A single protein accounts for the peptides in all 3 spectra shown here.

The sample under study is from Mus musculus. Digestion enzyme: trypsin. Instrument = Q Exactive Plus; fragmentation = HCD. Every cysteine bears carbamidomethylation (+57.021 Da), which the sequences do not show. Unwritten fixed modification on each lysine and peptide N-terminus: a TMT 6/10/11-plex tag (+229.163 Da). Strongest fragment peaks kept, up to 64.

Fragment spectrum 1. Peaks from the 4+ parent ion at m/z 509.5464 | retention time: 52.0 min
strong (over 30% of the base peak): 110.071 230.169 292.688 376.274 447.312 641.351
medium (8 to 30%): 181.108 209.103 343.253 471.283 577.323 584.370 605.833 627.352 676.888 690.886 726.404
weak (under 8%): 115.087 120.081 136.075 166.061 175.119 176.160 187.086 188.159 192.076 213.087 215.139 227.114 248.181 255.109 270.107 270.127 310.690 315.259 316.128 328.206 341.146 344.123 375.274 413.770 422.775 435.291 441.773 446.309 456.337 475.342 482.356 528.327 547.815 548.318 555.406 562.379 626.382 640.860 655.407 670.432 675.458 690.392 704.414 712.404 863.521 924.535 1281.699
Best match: ILVDRDPDGAVAHAK
Estimated probability: 99%
Assigned peaks: 376.274 is y1 | 447.312 is y2 | 584.370 is y3 | 292.688 is y3++ | 655.407 is y4 | 328.206 is y4++ | 441.773 is y7++ | 547.815 is y9++ | 343.253 is b1 | 456.337 is b2 | 555.406 is b3 | 670.432 is b4 | 413.770 is b5++ | 471.283 is b6++ | 577.323 is b8++ | 605.833 is b9++ | 1281.699 is b10 | 641.351 is b10++ | 690.886 is b11++ | 726.404 is b12++ | 924.535 is b6-NH3 | 315.259 is a1 | 181.108 is int(AH-CO) | 209.103 is int(AH) | 213.087 is int(DP) | 270.107 is int(PDG) | 341.146 is int(PDGA) | 110.071 is imm. H | 230.169 is whole tag | 548.318 is y9++ iso1

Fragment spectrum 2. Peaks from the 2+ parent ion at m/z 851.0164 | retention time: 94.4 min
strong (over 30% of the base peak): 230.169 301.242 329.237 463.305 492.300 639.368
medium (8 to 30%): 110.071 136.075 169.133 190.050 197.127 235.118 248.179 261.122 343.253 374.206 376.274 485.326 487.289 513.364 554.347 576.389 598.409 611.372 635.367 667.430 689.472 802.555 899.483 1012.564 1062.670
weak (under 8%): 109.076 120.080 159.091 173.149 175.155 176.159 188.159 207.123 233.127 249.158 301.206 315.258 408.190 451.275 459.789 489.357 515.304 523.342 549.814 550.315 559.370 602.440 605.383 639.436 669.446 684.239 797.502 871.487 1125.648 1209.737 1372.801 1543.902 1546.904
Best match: VYFPYLLISK
Estimated probability: 99%
Assigned peaks: 376.274 is y1 | 463.305 is y2 | 576.389 is y3 | 689.472 is y4 | 802.555 is y5 | 1062.670 is y7 | 1209.737 is y8 | 1372.801 is y9 | 329.237 is b1 | 492.300 is b2 | 639.368 is b3 | 899.483 is b5 | 1012.564 is b6 | 1125.648 is b7 | 301.242 is a1 | 611.372 is a3 | 871.487 is a5 | 233.127 is int(PY-CO) | 261.122 is int(PY) | 374.206 is int(PYL) | 408.190 is int(YFP) | 487.289 is int(PYLL) | 120.080 is imm. F | 136.075 is imm. Y | 230.169 is whole tag

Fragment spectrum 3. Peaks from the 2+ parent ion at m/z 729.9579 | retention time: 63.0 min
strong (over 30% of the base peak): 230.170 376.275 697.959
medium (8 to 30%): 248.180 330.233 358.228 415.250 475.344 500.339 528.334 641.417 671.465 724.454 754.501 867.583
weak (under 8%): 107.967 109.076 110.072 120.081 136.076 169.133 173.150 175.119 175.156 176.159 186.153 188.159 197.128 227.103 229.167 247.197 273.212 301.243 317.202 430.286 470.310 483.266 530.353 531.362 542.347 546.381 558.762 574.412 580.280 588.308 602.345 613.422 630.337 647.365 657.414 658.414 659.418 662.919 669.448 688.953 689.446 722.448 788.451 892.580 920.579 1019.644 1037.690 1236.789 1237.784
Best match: QGLLM[Oxidation]PVVK
Estimated probability: 99%
Assigned peaks: 376.275 is y1 | 475.344 is y2 | 574.412 is y3 | 671.465 is y4 | 358.228 is b1 | 415.250 is b2 | 528.334 is b3 | 641.417 is b4 | 788.451 is b5 | 754.501 is y5-CH4SO | 867.583 is y6-CH4SO | 1037.690 is y8-CH4SO | 724.454 is b5-CH4SO | 920.579 is b7-CH4SO | 1019.644 is b8-CH4SO | 330.233 is a1 | 500.339 is a3 | 613.422 is a4 | 697.959 is p-CH4SO++ | 230.170 is whole tag

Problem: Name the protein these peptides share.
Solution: DNA polymerase delta catalytic subunit (Pold1, P52431).

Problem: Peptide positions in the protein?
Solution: QGLLMPVVK (564-572), VYFPYLLISK (795-804), ILVDRDPDGAVAHAK (849-863).

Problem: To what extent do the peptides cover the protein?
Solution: Residue count: 34 covered of 1105 total (3%).